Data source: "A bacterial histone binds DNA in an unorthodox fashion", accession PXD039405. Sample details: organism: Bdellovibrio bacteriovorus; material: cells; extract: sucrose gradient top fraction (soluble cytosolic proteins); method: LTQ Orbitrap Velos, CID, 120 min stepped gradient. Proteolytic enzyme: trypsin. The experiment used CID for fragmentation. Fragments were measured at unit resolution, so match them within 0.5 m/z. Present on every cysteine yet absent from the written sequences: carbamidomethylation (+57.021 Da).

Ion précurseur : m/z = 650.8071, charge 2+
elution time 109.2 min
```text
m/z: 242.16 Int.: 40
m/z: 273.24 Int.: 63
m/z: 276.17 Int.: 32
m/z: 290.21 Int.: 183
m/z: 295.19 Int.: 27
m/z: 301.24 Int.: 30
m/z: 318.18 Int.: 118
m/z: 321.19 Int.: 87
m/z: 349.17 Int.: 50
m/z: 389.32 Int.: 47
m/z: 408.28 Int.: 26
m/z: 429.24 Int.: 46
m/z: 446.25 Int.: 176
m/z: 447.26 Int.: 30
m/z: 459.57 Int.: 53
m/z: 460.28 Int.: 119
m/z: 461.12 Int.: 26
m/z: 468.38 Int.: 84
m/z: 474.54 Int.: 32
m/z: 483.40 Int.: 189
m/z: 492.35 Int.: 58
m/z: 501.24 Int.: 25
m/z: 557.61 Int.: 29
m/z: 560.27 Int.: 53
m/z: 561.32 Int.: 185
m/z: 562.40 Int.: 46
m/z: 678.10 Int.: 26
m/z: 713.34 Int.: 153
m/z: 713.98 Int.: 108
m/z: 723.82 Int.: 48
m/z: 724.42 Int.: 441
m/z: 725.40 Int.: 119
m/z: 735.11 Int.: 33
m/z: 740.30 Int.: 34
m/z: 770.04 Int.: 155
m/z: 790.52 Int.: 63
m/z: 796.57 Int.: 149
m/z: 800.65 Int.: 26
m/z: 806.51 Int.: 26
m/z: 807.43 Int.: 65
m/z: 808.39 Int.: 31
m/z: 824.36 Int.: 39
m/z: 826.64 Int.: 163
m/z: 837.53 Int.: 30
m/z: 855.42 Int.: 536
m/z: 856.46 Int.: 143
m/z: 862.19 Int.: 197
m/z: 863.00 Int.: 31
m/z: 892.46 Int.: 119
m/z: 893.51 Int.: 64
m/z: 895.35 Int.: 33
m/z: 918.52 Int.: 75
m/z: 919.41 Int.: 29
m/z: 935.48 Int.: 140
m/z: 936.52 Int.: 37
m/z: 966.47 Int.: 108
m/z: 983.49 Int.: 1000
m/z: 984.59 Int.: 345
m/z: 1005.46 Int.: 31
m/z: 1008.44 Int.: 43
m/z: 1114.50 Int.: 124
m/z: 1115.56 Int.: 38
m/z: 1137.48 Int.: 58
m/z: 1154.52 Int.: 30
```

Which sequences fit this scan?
{"WMQMYTALEK": 0.99}

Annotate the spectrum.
{"y2": 276.17, "a2": 290.21, "b2": 318.18, "y3": 389.32, "b3-17": 429.24, "b3": 446.25, "b3 iso1": 447.26, "y4": 460.28, "y4 iso1": 461.12, "y8-18(2+)": 483.40, "y8(2+)": 492.35, "b4-17": 560.27, "y5": 561.32, "y5 iso1": 562.40, "y6": 724.42, "y6 iso1": 725.40, "b5": 740.30, "b6-17": 824.36, "y7": 855.42, "y7 iso1": 856.46, "b7-17": 895.35, "y8-17": 966.47, "y8": 983.49, "y8 iso1": 984.59, "b8-17": 1008.44, "y9": 1114.50, "y9 iso1": 1115.56, "b9-17": 1137.48, "b9": 1154.52}

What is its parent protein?
Citrate synthase (B9G79_06715, A0A1Z3N722, Bdellovibrio bacteriovorus), residues 302 to 311.